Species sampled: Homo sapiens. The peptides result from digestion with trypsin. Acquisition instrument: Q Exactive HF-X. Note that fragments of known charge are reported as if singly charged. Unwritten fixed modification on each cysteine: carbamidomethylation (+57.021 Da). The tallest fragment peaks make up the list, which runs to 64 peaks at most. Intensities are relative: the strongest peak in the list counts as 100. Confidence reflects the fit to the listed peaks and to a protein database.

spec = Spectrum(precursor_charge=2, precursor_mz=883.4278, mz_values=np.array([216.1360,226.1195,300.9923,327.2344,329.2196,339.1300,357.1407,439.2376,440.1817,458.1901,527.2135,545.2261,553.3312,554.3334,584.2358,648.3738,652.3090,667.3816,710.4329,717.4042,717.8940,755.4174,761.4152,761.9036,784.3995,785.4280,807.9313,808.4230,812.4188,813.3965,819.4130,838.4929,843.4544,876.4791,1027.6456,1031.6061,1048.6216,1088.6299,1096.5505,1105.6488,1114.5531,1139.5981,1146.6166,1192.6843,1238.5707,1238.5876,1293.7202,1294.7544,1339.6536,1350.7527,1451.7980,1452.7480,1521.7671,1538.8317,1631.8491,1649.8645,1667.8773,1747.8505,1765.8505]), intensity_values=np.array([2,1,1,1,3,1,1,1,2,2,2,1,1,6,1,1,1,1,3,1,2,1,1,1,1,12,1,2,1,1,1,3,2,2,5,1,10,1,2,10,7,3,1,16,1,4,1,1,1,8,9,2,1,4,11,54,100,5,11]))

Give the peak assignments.
652.3090: y5+
808.4230: y6+
1146.6166: y9+
1114.5531: b11+
1339.6536: b13+
1452.7480: b14+
216.1360: y2-H3PO4+
329.2196: y3-H3PO4+
554.3334: y5-H3PO4+
710.4329: y6-H3PO4+
838.4929: y7-H3PO4+
1048.6216: y9-H3PO4+
1105.6488: y10-H3PO4+
553.3312: y10-H3PO4++
1192.6843: y11-H3PO4+
1293.7202: y12-H3PO4+
1350.7527: y13-H3PO4+
1451.7980: y14-H3PO4+
1538.8317: y15-H3PO4+
357.1407: b4-H2O+
458.1901: b5-H2O+
545.2261: b6-H2O+
1096.5505: b11-H2O+
1521.7671: b15-H3PO4+
1765.8505: p+

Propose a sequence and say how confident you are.
ESTGTSGPLQRPQLS(ph)K
Confidence: 99%

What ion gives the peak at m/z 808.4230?
That's y6+ at m/z 808.4230, in other words the last 6 residues (RPQLSK), charge 1+.

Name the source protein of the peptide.
Non-homologous end-joining factor 1 (NHEJ1, Q9H9Q4), residues 273 to 288.

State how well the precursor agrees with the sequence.
The theoretical m/z is 883.4276, which gives an error of +0.2 ppm.